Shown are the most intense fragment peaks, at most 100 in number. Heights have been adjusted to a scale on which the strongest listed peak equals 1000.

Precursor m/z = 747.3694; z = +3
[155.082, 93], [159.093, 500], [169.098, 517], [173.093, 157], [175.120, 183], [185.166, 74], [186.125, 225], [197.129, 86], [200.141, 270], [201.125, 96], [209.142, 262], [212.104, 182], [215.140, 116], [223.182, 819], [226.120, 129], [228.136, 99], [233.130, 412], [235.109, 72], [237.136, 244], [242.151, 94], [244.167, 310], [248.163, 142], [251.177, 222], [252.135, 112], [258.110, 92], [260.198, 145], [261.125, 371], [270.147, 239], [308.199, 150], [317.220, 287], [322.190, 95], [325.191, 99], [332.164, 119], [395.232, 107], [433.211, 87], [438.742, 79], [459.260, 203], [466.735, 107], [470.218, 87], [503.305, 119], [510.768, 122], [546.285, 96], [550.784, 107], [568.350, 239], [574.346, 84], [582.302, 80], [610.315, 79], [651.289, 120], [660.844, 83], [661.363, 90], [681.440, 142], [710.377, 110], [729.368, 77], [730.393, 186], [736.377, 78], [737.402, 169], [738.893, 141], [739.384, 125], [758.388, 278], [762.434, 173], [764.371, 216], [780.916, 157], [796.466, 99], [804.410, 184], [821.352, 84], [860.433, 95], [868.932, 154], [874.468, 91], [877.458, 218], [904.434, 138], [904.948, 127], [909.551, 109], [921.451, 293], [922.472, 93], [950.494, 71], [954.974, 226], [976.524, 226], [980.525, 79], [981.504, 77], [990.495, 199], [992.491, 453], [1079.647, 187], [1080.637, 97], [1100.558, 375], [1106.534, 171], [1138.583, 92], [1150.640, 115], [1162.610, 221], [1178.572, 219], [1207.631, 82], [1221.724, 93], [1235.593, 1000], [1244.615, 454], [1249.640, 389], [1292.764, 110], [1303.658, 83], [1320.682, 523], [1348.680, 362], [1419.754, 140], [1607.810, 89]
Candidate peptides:
* YPATAEGMVASWVDRFPNTK [firm]
PTMs: none
Formula: C101H150N26O30S
Precursor error: +5.9 ppm
Matched intensity: 30%
Bond coverage: 14 of 19
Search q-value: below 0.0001
Protein: Dipeptidyl peptidase 3 (101739960, A0A8R1WH64)
Position in protein: 722-741
Observed mass: 2239.086 Da
Order taken from the database: Y1-P2, G7-M8, R15-F16, P17-N18, T19-K20
Fragment annotation:
ion	m/z
y11	1320.682
imm(W)	159.093
a2	233.130
y10	1249.640
b2	261.125
PAT internal	270.147
y17²⁺	954.974
y8	976.524
y9	1162.610
y7	877.458
y4	459.260
y18²⁺	990.495
y14²⁺	804.410
y6	762.434
y3-NH3²⁺	173.093
y15²⁺	868.932
y2	248.163
y12	1419.754
b3	332.164
PAT-H2O internal	252.135
y12²⁺	710.377
y7-NH3	860.433
AEG internal	258.110
y14	1607.810
b4	433.211
b8	821.352
y11-NH3	1303.658
y11²⁺	660.844

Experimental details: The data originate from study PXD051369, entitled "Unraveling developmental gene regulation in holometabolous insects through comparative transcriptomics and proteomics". Sample: Bombyx mori. Sample details: material: whole animal; time: egg, freshly laid (white); stage: egg. The digest was prepared with trypsin. The fragmentation method was HCD, and the measurements were made on Orbitrap Exploris 480.